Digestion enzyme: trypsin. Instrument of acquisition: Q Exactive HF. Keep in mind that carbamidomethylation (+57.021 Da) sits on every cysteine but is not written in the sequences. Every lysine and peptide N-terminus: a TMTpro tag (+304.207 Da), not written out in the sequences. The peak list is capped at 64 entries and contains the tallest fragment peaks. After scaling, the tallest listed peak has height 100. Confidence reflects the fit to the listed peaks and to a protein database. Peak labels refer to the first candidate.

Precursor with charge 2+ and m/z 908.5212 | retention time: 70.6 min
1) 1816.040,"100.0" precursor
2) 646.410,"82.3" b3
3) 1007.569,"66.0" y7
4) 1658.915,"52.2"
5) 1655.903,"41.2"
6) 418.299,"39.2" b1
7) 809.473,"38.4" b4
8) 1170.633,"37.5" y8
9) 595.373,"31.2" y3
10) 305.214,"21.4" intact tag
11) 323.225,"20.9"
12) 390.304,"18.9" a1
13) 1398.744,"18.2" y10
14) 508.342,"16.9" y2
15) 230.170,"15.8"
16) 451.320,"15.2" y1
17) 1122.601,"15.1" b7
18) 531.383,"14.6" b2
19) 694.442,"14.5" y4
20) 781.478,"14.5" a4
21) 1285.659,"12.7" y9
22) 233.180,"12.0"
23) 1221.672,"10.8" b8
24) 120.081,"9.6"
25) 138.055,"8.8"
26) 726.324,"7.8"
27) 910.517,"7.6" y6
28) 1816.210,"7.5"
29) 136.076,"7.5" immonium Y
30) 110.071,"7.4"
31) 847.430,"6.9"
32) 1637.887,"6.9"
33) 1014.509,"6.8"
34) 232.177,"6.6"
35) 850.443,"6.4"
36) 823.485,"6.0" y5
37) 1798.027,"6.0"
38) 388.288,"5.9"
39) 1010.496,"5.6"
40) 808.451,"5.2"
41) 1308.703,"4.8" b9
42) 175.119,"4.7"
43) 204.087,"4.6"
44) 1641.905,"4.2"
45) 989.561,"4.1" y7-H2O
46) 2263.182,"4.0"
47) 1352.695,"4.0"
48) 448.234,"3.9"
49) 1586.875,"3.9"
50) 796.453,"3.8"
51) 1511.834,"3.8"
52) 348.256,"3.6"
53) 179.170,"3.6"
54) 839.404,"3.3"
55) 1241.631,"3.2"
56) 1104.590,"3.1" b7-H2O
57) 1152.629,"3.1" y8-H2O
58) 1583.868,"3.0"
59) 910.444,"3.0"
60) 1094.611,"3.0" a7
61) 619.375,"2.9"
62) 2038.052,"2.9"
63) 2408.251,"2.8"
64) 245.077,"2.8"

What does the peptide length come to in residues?
11 residues.

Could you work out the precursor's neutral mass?
1815.028 Da, found by subtracting 1.00728 from the m/z and multiplying the difference by 2.

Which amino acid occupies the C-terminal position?
Lysine, K.

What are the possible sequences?
ILDYPSEVSGK
Probability correct: 99%

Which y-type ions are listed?
y1, y2, y3, y4, y5, y6, y7, y8, y9 and y10.

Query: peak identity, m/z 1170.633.
The peak at m/z 1170.633 is y8: the last 8 residues (YPSEVSGK), charge 1+.

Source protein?
Muscular LMNA-interacting protein (Mlip, A0A096MK47), residues 88 to 98 (other genes whose proteins hold it: 1).